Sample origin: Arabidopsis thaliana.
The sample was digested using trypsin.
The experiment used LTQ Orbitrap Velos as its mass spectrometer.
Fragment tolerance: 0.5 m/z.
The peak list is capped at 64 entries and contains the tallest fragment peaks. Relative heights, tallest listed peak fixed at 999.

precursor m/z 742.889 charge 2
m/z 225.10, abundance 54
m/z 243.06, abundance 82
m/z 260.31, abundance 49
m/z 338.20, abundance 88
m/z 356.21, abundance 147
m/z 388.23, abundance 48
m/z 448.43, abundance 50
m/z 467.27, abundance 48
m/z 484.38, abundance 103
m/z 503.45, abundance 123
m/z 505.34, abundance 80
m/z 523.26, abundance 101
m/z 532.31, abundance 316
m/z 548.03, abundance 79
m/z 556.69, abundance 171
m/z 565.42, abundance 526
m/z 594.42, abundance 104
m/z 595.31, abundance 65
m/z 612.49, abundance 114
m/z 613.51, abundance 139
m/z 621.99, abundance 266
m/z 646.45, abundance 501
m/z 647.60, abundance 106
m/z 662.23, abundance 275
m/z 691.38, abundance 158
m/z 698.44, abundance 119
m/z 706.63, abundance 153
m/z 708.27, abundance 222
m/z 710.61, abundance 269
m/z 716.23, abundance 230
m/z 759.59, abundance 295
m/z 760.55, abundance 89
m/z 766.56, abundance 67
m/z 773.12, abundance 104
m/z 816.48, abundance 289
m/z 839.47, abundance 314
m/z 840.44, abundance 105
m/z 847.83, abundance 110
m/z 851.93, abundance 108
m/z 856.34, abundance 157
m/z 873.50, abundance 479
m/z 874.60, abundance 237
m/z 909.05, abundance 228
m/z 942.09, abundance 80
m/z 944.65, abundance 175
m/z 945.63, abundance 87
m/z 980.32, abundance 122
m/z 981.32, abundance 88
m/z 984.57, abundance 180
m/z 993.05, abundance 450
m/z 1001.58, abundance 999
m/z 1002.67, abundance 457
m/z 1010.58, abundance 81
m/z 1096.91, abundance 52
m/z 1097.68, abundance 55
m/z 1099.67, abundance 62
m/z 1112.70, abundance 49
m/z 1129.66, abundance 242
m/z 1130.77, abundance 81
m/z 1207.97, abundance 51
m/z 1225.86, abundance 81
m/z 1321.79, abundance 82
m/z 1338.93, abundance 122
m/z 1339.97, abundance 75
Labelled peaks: 260.31 = y2; 388.23 = y3; 532.31 = y5; 646.45 = y6; 759.59 = y7; 873.50 = y8; 944.65 = y9; 1001.58 = y10; 1129.66 = y11; 565.42 = y11++; 621.99 = y12++; 243.06 = b2; 356.21 = b3; 484.38 = b4; 612.49 = b6; 839.47 = b8; 1010.58 = b10; 1097.68 = b11; 984.57 = y10-NH3; 1112.70 = y11-NH3; 225.10 = b2-H2O; 338.20 = b3-H2O; 467.27 = b4-NH3; 523.26 = b5-H2O; 594.42 = b6-H2O; 698.44 = a7; 647.60 = y6 isotope; 760.55 = y7 isotope; 840.44 = b8 isotope; 874.60 = y8 isotope; 945.63 = y9 isotope; 1002.67 = y10 isotope; 1130.77 = y11 isotope
Possible identities: {"(+42.01)-EALQGANLNGSQIK": "likely"}